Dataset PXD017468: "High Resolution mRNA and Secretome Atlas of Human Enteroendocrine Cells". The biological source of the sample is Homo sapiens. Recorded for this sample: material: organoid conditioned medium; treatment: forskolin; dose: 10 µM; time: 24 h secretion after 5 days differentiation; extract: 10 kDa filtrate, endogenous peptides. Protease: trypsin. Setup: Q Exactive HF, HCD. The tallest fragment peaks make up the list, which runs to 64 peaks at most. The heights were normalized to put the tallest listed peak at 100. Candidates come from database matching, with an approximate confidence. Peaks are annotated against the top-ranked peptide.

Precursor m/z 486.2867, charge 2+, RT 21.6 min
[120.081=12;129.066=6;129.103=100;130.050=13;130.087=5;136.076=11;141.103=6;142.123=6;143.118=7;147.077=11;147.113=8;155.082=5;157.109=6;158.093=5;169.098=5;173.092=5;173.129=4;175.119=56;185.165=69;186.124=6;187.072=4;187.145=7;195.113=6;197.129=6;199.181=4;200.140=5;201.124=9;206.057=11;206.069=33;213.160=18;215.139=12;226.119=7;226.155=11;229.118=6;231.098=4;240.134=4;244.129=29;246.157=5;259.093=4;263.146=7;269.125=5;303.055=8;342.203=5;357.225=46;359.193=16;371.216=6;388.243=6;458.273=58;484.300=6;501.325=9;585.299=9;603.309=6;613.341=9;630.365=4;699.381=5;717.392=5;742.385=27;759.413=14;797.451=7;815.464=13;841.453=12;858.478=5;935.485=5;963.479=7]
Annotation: y1 175.119; y3 388.243; y4 501.325; y5 630.365; y6 759.413; y7 858.478; b2 213.160; b3 342.203; b7 797.451; y1-H2O 157.109; y1-NH3 158.093; y3-NH3 371.216; y4-NH3 484.300; y5-NH3 613.341; y6-NH3 742.385; y7-NH3 841.453; a2 185.165
Top hit: IVEELGRR
ID confidence: very strong
Runners-up: none found
PTMs: none | Precursor mass error: +2.9 ppm | Explained intensity: 32% | Backbone bonds with an ion: 6 of 7 | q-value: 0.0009 | Protein match: Pro-glucagon (GCG, P01275) | Position in protein: 138-145 | Precursor neutral mass: 970.559 Da | Peptide ends: one end was not made by the enzyme | Order taken from the database: G6-R7